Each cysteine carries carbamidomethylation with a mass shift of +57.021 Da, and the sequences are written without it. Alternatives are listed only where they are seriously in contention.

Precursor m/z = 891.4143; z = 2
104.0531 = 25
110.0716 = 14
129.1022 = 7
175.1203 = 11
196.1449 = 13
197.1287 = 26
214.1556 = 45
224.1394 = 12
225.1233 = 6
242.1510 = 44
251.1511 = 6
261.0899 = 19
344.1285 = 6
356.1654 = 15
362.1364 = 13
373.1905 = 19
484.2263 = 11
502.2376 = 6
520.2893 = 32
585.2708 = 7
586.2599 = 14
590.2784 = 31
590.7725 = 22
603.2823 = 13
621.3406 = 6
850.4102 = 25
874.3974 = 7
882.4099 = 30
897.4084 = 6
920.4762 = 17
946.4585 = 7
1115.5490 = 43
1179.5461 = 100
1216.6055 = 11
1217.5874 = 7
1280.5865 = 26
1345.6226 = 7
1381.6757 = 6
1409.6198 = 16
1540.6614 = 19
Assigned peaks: 1179.5461 = y10, 214.1556 = a2, 242.1510 = b2, 1115.5490 = y10-CH4SO, 520.2893 = y4, 590.2784 = y10^2+, 882.4099 = parent-H2O^2+, 1280.5865 = y11, 104.0531 = immonium M, 1540.6614 = y13, 261.0899 = internal-ME, 373.1905 = b3, 1409.6198 = y12, 356.1654 = b3-NH3, 586.2599 = b5-NH3, 362.1364 = internal-MET, 603.2823 = b5, 224.1394 = b2-H2O, 1216.6055 = y11-CH4SO, 484.2263 = b4-H2O, 585.2708 = b5-H2O, 502.2376 = b4, 344.1285 = internal-MET-H2O, 621.3406 = y5, 225.1233 = b2-NH3, 897.4084 = y7
Best match: QLMETPANEM(+15.99)TPTRF
ID confidence: near certain
Molecular formula: C75H120N20O26S2
Backbone bonds with an ion: 7 of 14
Source protein: Cytosol aminopeptidase (LAP3, P28838)
Neutral mass: 1780.814 Da
Residues whose order the peaks leave open: Q1-L2, P6-N8, E9-M10, P12-F15

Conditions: Source species: Homo sapiens. Experimental condition: method: Q Exactive, LC-MS/MS. Acquired with HCD fragmentation.